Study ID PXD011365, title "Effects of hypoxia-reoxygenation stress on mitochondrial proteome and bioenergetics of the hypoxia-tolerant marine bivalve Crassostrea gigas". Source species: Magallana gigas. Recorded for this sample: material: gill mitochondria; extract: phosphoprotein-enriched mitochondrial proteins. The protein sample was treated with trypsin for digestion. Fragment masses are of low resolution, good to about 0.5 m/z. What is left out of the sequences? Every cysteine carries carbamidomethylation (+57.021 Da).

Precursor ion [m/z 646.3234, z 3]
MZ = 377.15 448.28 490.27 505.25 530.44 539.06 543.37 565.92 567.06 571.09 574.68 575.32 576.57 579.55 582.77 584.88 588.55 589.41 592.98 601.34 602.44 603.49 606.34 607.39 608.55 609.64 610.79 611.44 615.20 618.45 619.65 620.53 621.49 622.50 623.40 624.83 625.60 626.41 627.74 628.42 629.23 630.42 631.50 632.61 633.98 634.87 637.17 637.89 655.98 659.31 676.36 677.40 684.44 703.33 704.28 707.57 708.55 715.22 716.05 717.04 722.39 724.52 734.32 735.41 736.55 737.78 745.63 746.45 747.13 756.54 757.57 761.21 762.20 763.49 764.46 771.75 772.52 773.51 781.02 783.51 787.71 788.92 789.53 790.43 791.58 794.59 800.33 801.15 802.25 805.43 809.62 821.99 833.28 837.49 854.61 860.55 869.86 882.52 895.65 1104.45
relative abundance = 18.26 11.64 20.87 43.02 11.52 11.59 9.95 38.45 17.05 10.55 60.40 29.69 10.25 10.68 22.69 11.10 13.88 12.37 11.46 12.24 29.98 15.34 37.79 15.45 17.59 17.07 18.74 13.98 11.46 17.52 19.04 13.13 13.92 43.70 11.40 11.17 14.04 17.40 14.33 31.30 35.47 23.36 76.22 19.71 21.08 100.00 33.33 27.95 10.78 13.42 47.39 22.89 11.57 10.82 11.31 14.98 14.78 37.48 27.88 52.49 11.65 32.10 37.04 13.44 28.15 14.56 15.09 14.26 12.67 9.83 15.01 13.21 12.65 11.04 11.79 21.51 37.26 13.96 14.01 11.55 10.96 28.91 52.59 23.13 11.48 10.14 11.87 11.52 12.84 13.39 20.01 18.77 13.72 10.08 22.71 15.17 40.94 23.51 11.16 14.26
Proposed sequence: YNVLWIADEVQTGLCR (0.99)
Theoretical neutral mass: 1935.9513 Da
Precursor error: -1.5 ppm
Precursor neutral mass: 1935.948 Da
Order not fixed by the main ion series: Y1-V3, D8-E9, L14-R16
Explained peaks:
* 448.28 = y3
* 505.25 = y4
* 606.34 = y5
* 734.32 = y6
* 574.68 = y10^2
* 631.50 = y11^2
* 724.52 = y12^2
* 781.02 = y13^2
* 377.15 = b3
* 490.27 = b4
* 676.36 = b5
* 789.53 = b6
* 860.55 = b7
* 1104.45 = b9
* 602.44 = b10^2
* 717.04 = b12^2
* 659.31 = b5-17
* 607.39 = y5 13C
* 677.40 = b5 13C
* 735.41 = y6 13C
* 790.43 = b6 13C